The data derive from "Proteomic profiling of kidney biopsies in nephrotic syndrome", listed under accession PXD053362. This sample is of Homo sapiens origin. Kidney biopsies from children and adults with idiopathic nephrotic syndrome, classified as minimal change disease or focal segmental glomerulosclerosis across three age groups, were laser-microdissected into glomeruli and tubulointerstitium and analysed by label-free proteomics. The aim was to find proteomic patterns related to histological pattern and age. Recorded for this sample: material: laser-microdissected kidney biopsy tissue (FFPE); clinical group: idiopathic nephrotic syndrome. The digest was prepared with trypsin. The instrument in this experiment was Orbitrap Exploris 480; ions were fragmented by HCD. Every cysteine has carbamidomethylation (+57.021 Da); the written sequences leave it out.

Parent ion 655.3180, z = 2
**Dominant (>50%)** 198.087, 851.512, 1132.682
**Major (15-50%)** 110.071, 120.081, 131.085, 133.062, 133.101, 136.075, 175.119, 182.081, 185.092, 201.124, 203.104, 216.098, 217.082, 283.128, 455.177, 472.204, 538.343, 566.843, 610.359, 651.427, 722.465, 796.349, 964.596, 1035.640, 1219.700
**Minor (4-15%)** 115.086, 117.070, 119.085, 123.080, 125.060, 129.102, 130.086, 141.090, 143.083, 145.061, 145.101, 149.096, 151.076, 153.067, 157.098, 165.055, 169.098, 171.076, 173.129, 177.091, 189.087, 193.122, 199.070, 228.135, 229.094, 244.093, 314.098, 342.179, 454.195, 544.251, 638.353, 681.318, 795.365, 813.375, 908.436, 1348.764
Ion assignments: 182.08 (y1), 136.08 (imm(Y)), 283.13 (y2), 472.20 (b4), 455.18 (b4-NH3), 796.35 (b7-NH3), 216.10 (a2), 454.20 (b4-H2O), 244.09 (b2), 908.44 (b8-H2O), 813.38 (b7), 342.18 (internal INN), 795.37 (b7-H2O), 681.32 (b6-H2O)
Peptide: QDLDINNITTY
Match confidence: 99%
Chemical formula: C56H88N14O22
Bonds covered: 5 of 10
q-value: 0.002
Protein match: Calbindin (CALB1, P05937)
Protein positions: 224-234
Organism: Homo sapiens
Termini: one end was not made by the enzyme
Order not shown by the fragments: Q1-D2, L3-D4, I5-N7, I8-T9